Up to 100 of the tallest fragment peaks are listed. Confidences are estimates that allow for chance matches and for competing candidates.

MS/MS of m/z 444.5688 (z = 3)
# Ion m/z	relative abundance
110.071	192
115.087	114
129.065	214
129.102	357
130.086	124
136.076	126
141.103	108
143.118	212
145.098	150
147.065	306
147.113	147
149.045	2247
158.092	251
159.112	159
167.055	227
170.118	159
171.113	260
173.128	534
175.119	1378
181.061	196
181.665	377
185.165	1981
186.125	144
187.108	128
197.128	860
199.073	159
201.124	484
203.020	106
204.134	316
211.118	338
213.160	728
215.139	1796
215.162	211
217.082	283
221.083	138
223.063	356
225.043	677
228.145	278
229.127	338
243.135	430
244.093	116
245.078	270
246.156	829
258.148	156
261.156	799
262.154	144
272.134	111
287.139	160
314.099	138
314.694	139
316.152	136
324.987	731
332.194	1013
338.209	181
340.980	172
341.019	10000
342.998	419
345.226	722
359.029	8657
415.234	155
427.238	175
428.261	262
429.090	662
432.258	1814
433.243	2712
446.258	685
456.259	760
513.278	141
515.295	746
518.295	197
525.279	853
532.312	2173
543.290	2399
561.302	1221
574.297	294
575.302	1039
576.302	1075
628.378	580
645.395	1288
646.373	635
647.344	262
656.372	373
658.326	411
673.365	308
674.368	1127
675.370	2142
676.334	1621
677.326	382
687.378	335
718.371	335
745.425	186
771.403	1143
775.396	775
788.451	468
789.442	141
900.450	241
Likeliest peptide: ARVESIDESVAR (confident, 99%)
Mods: none; Molecular formula: C54H94N18O21; Theoretical neutral mass: 1330.6841 Da; Mass error: +0.4 ppm; Share of listed intensity explained: 23%; Backbone bonds with an ion: 9 of 11; Protein: Chromosome partition protein Smc (smc, P9WGF3); Position in protein: 404-415; Organism: Mycobacterium tuberculosis; Measured neutral mass: 1330.685 Da
Fragment matches: 158.092 -> y1-NH3 | 175.119 -> y1 | 211.118 -> b2-NH3 | 228.145 -> b2 | 229.127 -> y2-NH3 | 246.156 -> y2 | 258.148 -> int SVA | 316.152 -> int VES | 345.226 -> y3 | 415.234 -> y4-NH3 | 428.261 -> a4 | 432.258 -> y4 | 456.259 -> b4 | 515.295 -> a5 | 525.279 -> b5-H2O | 543.290 -> b5 | 561.302 -> y5 | 628.378 -> a6 | 656.372 -> b6 | 658.326 -> y6-H2O | 676.334 -> y6 | 771.403 -> b7 | 900.450 -> b8
Probable second peptide in the scan: EIIVTAGGK, 2+, precursor 444.26. Ions: 147.113 -> y1 | 204.134 -> y2 | 243.135 -> b2 | 261.156 -> y3 | 332.194 -> y4 | 433.243 -> y5 | 532.312 -> y6 | 645.395 -> y7

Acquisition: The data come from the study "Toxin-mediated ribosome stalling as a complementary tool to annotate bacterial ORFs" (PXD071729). Biological source: Mycobacterium tuberculosis H37Rv. Enzyme used for proteolysis: trypsin. Instrument used: Orbitrap Eclipse.